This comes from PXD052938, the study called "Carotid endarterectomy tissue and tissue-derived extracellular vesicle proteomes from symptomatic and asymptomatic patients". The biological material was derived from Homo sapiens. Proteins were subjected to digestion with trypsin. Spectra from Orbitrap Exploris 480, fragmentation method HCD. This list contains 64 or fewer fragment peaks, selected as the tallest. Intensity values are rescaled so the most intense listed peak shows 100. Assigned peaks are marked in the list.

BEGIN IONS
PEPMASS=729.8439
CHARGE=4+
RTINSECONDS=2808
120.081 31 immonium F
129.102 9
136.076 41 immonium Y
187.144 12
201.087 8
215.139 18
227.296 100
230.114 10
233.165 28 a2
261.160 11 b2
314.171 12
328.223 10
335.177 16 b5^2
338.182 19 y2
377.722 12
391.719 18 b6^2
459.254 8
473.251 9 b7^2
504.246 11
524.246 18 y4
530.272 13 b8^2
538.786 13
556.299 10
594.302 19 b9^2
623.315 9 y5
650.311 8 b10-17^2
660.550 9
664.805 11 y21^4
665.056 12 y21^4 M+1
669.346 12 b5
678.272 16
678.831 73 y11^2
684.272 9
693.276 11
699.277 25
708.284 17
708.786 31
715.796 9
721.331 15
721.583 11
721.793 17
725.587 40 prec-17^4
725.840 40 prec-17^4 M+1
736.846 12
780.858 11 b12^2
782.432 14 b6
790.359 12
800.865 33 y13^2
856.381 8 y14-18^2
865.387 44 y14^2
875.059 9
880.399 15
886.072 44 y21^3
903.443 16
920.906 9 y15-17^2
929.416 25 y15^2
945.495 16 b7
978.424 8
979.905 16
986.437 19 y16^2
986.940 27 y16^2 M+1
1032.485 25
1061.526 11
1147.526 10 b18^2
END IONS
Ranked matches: {"FLHRDIYNQEEDLRFDSDVGEYR": "very high, 99%"}
Mass error: -0.3 ppm | Backbone bonds with an ion: 11 of 22 | Source protein: HLA class II histocompatibility antigen, DR beta 5 chain (HLA-DRB5, Q30154) | Residues: 55-77 | Neutral mass: 2915.346 Da | Order not fixed by the main ion series: F1-L2, H3-D5, E11-D12, L13-D18, G20-E21, Y22-R23